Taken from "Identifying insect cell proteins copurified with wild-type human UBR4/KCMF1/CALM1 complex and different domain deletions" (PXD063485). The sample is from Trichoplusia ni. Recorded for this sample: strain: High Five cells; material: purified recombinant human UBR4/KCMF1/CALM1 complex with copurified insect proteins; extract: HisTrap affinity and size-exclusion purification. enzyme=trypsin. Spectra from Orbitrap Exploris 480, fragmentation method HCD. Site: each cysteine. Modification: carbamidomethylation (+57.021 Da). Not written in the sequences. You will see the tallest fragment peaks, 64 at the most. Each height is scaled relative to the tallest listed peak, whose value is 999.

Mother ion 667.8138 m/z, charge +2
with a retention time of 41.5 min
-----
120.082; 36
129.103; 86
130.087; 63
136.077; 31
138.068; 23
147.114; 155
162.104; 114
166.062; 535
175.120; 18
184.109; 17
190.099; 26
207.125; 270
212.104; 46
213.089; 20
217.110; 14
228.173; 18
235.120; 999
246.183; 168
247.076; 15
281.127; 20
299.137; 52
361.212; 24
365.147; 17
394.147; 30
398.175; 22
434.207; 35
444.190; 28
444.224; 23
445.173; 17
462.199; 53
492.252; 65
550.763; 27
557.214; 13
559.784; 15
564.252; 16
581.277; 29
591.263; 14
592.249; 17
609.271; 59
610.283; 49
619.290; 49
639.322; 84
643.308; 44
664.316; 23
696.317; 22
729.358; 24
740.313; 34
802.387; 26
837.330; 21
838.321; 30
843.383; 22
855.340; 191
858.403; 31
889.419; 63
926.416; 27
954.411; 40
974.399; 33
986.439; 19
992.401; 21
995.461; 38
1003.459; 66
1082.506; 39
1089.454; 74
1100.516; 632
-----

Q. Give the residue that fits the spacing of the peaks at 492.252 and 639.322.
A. For a gap of 147.070, the match is phenylalanine (F), with residue mass 147.068.

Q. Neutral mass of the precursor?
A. 1333.613 Da, calculated as (m/z − 1.00728) × 2.

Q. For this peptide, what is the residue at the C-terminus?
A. K (lysine).

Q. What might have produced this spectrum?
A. {"PHPNSYFMDVK": "confident"}

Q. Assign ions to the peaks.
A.
147.114: y1 +K
246.183: y2 +V
361.212: y3 +D
492.252: y4 +M
639.322: y5 +F
802.387: y6 +Y
889.419: y7 +S
1003.459: y8 +N
1100.516: y9 +P
550.763: y9++
619.290: y10++ +H
235.120: b2 +PH
696.317: b6
843.383: b7 +F
1089.454: b9 +MD
129.103: y1-H2O
130.087: y1-NH3
228.173: y2-H2O
986.439: y8-NH3
1082.506: y9-H2O
610.283: y10-H2O++
217.110: b2-H2O
207.125: a2
184.109: int. PN-CO
212.104: int. PN
247.076: int. MD
281.127: int. PNS-H2O
299.137: int. PNS
365.147: int. NSY
394.147: int. FMD
398.175: int. SYF
462.199: int. PNSY
557.214: int. YFMD
609.271: int. PNSYF
740.313: int. PNSYFM
120.082: immonium F
136.077: immonium Y

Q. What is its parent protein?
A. 40S ribosomal protein S27 (LOC113499356, A0A7E5W4Q2), residues 26 to 36.

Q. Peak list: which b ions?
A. b2, b6, b7 and b9.

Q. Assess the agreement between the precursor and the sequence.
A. +0.4 ppm, based on a calculated m/z of 667.8135.